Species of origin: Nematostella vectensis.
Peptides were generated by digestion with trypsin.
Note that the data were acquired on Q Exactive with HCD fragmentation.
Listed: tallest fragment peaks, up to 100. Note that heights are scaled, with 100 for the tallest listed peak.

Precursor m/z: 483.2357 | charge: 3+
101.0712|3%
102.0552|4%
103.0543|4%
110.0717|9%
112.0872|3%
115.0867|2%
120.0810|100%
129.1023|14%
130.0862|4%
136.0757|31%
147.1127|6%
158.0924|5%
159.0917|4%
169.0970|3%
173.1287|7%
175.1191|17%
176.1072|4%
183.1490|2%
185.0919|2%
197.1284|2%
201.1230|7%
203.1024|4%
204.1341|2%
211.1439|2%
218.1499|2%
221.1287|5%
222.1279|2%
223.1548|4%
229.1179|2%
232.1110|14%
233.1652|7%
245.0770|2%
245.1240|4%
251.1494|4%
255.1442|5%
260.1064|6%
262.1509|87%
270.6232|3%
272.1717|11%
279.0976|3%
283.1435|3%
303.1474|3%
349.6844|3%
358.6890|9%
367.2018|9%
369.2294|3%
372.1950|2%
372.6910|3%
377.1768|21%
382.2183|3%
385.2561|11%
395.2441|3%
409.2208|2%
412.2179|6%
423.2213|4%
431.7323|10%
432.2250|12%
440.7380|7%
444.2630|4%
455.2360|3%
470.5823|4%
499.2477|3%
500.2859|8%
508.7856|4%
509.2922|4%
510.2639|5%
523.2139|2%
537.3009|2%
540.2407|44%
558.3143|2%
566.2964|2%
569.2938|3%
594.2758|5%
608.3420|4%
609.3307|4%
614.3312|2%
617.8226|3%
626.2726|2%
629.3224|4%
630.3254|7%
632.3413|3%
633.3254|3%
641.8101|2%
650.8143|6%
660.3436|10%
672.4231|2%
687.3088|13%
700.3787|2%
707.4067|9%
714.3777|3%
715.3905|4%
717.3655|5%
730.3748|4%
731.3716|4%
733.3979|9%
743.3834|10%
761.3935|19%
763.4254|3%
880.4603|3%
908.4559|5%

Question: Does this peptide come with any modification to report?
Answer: None to report.

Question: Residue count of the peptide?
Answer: Peptide length = 11 residues.

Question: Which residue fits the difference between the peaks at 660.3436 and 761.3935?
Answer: For a gap of 101.0499, the match is threonine (T), with residue mass 101.0477.

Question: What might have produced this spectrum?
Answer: FLRENTFYDSR
Est. probability: 99%

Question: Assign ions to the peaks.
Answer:
175.1191: y1
262.1509: y2
377.1768: y3
540.2407: y4
270.6232: y4 2+
687.3088: y5
594.2758: y9 2+
650.8143: y10 2+
660.3436: b5
761.3935: b6
908.4559: b7
158.0924: y1-NH3
245.1240: y2-NH3
523.2139: y4-NH3
641.8101: y10-H2O 2+
743.3834: b6-H2O
372.1950: b6-H2O 2+
372.6910: b6-NH3 2+
233.1652: a2
733.3979: a6
880.4603: a7
279.0976: int YD
102.0552: immonium E
112.0872: immonium R-NH3
120.0810: immonium F
136.0757: immonium Y

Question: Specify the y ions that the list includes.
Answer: y1, y2, y3, y4, y5, y9 and y10.

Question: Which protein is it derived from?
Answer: Clathrin heavy chain (NEMVEDRAFT_v1g163153, A7RVC0), residues 894 to 904.